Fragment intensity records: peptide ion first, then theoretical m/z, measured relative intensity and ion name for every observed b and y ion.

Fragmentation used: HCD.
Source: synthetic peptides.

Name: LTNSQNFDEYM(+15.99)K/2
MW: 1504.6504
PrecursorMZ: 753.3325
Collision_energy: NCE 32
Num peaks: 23
147.1128 340 y1
215.1390 739 b2
294.1482 759 y2
329.1819 140 b3
416.2140 240 b4
457.2115 739 y3
544.2725 80 b5
545.7291 40 y8(2+)
586.2542 579 y4
589.2451 60 y9(2+)
658.3155 30 b6
696.7905 30 y11(2+)
701.2811 759 y5
805.3839 20 b7
848.3495 649 y6
920.4108 20 b8
962.3924 999 y7
1049.4534 30 b9
1090.4509 230 y8
1177.4830 549 y9
1291.5260 410 y10
1359.5521 20 b11
1392.5736 80 y11

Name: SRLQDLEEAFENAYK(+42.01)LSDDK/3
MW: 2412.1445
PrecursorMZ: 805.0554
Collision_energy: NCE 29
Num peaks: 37
147.1128 100 y1
244.1404 40 b2
262.1397 320 y2
300.6586 10 b5(2+)
374.1978 20 y6(2+)
377.1667 220 y3
421.7220 100 b7(2+)
455.7295 130 y7(2+)
464.1987 769 y4
485.2831 120 b4
486.2433 300 b8(2+)
491.2480 40 y8(2+)
521.7618 250 b9(2+)
548.2695 20 y9(2+)
577.2828 679 y5
595.2960 80 b10(2+)
600.3100 340 b5
659.8173 70 b11(2+)
686.3250 40 y11(2+)
713.3940 300 b6
716.8388 40 b12(2+)
747.3883 629 y6
752.3574 450 b13(2+)
842.4366 450 b7
910.4517 929 y7
971.4792 659 b8
981.4888 340 y8
1042.5164 999 b9
1095.5317 569 y9
1189.5848 290 b10
1224.5742 340 y10
1318.6273 160 b11
1371.6427 160 y11
1432.6703 50 b12
1442.6798 40 y12
1503.7074 60 b13
1666.7708 40 b14

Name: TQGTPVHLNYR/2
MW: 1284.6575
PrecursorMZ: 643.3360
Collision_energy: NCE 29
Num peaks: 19
175.1190 40 y1
230.1135 440 b2
287.1350 130 b3
351.6877 50 y5(2+)
388.1827 170 b4
449.7483 310 y7(2+)
452.2252 80 y3
500.2722 60 y8(2+)
528.7829 150 y9(2+)
565.3093 110 y4
584.3038 150 b6
592.8122 70 y10(2+)
702.3682 220 y5
721.3628 30 b7
801.4366 40 y6
834.4468 30 b8
898.4894 999 y7
999.5370 70 y8
1056.5585 589 y9

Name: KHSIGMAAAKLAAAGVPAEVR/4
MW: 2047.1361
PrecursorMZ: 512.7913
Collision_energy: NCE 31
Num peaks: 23
175.1190 40 y1
266.1612 50 b2
274.1874 110 y2
286.1635 979 y5(2+)
353.1932 10 b3
363.1918 10 b7(2+)
403.2299 100 y3
460.2590 10 b15(3+)
466.2773 30 b4
474.2671 240 y4
554.8184 20 b11(2+)
571.3198 999 y5
590.3370 40 b12(2+)
625.8555 50 b13(2+)
626.8723 30 y13(2+)
661.3741 40 b14(2+)
662.3908 20 y14(2+)
689.8848 360 b15(2+)
727.4097 20 y7
739.4190 80 b16(2+)
796.4134 40 b8
867.4506 50 b9
995.5455 20 b10

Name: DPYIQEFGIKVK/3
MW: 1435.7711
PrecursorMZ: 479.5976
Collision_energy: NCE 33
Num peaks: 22
147.1128 500 y1
213.0870 490 b2
244.1838 20 y4(2+)
246.1812 260 y2
272.6945 150 y5(2+)
346.2287 370 y6(2+)
374.2762 450 y3
376.1503 639 b3
410.7500 30 y7(2+)
474.7793 280 y8(2+)
487.3603 160 y4
489.2344 240 b4
531.3213 400 y9(2+)
544.3817 999 y5
612.8530 290 y10(2+)
617.2930 150 b5
661.3793 50 y11(2+)
691.4501 480 y6
746.3356 170 b6
820.4927 420 y7
948.5513 230 y8
1061.6354 30 y9

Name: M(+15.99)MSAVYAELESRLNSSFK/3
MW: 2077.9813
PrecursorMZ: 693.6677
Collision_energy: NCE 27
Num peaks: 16
147.1128 110 y1
279.0832 270 b2
294.1812 60 y2
366.1152 70 b3
437.1523 40 b4
468.2453 30 y4
469.7563 30 y8(2+)
590.8196 50 y10(2+)
655.3409 30 y11(2+)
690.8595 130 y12(2+)
699.2841 20 b6
772.3912 509 y13(2+)
821.9254 310 y14(2+)
857.4440 360 y15(2+)
900.9600 999 y16(2+)
966.4802 120 y17(2+)

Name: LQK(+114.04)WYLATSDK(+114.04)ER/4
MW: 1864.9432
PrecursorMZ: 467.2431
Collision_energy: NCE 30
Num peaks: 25
175.1190 200 y1
242.1499 300 b2
242.6475 30 b3(2+)
273.6534 30 y3(2+)
304.1616 200 y2
331.1668 30 y4(2+)
335.6872 70 b4(2+)
374.6828 150 y5(2+)
417.2189 50 b5(2+)
425.2067 410 y6(2+)
460.7253 160 y7(2+)
461.5615 30 y10(3+)
484.2878 160 b3
509.2794 20 b7(2+)
517.2673 100 y8(2+)
546.2994 290 y3
598.7990 30 y9(2+)
661.3264 460 y4
670.3671 140 b4
748.3584 999 y5
833.4304 180 b5
849.4061 579 y6
920.4432 380 y7
946.5145 20 b6
1033.5272 60 y8

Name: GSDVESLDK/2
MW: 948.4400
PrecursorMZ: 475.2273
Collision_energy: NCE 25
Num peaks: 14
145.0608 340 b2
147.1128 120 y1
260.0877 300 b3
262.1397 130 y2
345.6871 20 y6(2+)
359.1561 130 b4
375.2238 70 y3
403.2005 80 y7(2+)
446.7166 120 y8(2+)
462.2558 360 y4
488.1987 30 b5
591.2985 999 y5
690.3668 559 y6
805.3938 999 y7

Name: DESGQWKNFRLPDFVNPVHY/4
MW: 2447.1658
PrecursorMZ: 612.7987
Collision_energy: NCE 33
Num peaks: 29
182.0812 120 y1
245.0768 340 b2
258.1343 140 y4(2+)
319.1401 999 y2
332.1089 50 b3
389.1303 10 b4
418.2085 80 y3
515.2612 360 y4
517.1889 40 b5
624.7914 20 b10(2+)
629.3042 300 y5
644.6687 20 y15(3+)
678.8566 10 y11(2+)
681.3335 70 b11(2+)
703.2682 20 b6
706.3621 50 y17(3+)
728.3726 30 y6
729.8599 40 b12(2+)
735.3727 240 y18(3+)
752.3908 20 y12(2+)
778.3869 80 y19(3+)
787.3734 589 b13(2+)
809.4122 50 y13(2+)
860.9075 290 b14(2+)
873.4597 30 y14(2+)
875.4410 20 y7
910.4418 40 b15(2+)
966.4994 20 y15(2+)
967.4632 30 b16(2+)

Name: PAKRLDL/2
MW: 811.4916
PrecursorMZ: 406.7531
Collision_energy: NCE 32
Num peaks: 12
132.1019 70 y1
169.0972 80 b2
227.1503 20 b4(2+)
247.1288 20 y2
283.6923 10 b5(2+)
341.2057 130 b6(2+)
358.2267 30 y6(2+)
453.2932 30 b4
516.3140 80 y4
644.4090 440 y5
681.4042 40 b6
715.4461 999 y6